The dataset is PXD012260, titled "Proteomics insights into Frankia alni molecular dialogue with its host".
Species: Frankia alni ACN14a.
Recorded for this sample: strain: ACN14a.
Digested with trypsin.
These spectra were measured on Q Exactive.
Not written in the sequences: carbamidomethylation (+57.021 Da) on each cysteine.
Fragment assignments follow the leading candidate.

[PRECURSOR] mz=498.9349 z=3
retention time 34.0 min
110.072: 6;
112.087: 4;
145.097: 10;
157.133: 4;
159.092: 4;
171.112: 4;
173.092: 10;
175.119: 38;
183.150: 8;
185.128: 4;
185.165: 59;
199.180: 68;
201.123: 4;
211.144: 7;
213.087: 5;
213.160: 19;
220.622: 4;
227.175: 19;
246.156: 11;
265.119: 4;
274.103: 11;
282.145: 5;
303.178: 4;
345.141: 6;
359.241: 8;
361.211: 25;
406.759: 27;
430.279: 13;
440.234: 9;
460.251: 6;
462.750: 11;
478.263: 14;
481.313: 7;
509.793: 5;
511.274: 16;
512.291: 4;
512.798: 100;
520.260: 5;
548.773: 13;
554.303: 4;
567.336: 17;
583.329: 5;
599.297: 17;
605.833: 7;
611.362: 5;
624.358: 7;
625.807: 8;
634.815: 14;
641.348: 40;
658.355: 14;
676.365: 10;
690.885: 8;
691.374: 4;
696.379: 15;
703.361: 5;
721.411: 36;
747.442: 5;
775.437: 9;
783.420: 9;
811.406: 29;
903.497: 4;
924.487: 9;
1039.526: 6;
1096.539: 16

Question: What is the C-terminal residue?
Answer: Arginine, written R.

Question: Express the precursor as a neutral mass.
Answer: Take the m/z, subtract 1.00728, multiply what remains by 3, and you get 1493.783 Da.

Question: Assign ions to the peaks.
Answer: 175.119 = y1 +R; 246.156 = y2 +A; 359.241 = y3 +I; 430.279 = y4 +A; 567.336 = y5 +H; 696.379 = y6 +E; 811.406 = y7 +D; 924.487 = y8 +L; 462.750 = y8 2+; 1039.526 = y9 +D; 520.260 = y9 2+; 1096.539 = y10 +G; 548.773 = y10 2+; 599.297 = y11 2+ +T; 634.815 = y12 2+ +A; 227.175 = b2 +II; 625.807 = y12-H2O 2+; 199.180 = a2; 274.103 = int. TGD; 345.141 = int. ATGD; 110.072 = immonium H; 112.087 = immonium R-NH3

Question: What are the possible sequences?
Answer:
* IIATGDLDEHAIAR: 99%

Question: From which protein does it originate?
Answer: Nicotinate phosphoribosyltransferase (FRAAL1493, Q0RQM5), residues 292 to 305.